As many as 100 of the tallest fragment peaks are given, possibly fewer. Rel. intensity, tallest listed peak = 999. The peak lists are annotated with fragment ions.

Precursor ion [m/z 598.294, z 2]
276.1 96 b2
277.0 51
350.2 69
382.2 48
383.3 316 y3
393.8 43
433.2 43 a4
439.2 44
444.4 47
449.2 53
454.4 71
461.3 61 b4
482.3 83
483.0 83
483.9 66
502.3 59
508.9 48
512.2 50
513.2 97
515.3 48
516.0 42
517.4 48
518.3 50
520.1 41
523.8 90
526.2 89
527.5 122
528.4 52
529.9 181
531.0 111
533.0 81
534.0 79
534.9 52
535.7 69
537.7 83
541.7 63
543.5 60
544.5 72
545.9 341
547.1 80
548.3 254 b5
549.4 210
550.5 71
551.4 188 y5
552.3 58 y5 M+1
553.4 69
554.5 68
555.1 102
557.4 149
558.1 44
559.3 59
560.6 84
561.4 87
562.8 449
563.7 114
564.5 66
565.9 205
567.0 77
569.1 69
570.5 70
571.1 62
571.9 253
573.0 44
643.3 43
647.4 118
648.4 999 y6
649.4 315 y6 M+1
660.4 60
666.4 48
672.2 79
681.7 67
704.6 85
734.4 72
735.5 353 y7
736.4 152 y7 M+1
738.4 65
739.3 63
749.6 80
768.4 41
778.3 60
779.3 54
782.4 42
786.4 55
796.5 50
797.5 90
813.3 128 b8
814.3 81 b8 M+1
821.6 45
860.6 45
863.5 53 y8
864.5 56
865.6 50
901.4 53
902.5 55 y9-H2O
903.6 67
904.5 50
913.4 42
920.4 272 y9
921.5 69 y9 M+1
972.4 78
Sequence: M(+15.99)QGQSPPAPTR(+10.01) [confident, 99%]
Molecular formula: C42[13C]6H80N12[15N]4O17S
Matched intensity: 34%
Taxon: Homo sapiens
Observed mass: 1194.573 Da

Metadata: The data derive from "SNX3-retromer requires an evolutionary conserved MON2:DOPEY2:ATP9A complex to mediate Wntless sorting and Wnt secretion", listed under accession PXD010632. Species sampled: Homo sapiens. Recorded for this sample: strain: RPE-1; material: cell lysate; extract: GFP nanotrap immunoprecipitation; silac channels: GFP (light), GFP-SNX3 (medium), GFP-SNX12 (heavy). Proteins were subjected to digestion with trypsin. The instrument was LTQ Orbitrap Velos, and the fragmentation method was CID. Fragments were measured at unit resolution, so match them within 0.5 m/z.